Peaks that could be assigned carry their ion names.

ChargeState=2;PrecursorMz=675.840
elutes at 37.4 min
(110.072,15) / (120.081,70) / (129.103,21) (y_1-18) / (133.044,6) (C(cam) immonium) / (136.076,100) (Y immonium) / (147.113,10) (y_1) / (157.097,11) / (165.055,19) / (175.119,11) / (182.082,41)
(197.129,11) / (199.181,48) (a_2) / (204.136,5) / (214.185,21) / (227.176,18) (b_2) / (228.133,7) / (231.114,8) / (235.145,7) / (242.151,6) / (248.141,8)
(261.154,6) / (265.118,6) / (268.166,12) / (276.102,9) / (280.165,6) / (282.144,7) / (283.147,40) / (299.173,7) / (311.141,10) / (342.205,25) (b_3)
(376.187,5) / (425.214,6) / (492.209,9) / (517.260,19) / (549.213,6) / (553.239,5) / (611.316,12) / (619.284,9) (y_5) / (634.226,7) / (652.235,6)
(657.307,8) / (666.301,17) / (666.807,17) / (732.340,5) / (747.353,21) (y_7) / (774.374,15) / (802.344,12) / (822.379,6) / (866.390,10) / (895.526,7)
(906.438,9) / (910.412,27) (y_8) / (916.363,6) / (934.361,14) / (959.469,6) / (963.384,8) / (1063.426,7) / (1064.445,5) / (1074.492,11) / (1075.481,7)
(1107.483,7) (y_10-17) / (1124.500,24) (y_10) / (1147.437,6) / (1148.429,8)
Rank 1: LIDVYAGPC[+57.0215]SQK
Probability: 99%
Lower-ranked matches: n/a
Elemental formula: C59H95N15O19S
Calculated monoisotopic mass: 1349.6649 Da
Bonds covered: 6 of 11
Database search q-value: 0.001
Peptide ends: one end was not made by the enzyme

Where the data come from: Species: Danio rerio. The sample: material: gastrointestinal tract. Enzyme used for proteolysis: trypsin. Acquisition details: instrument Q Exactive HF, fragmentation HCD.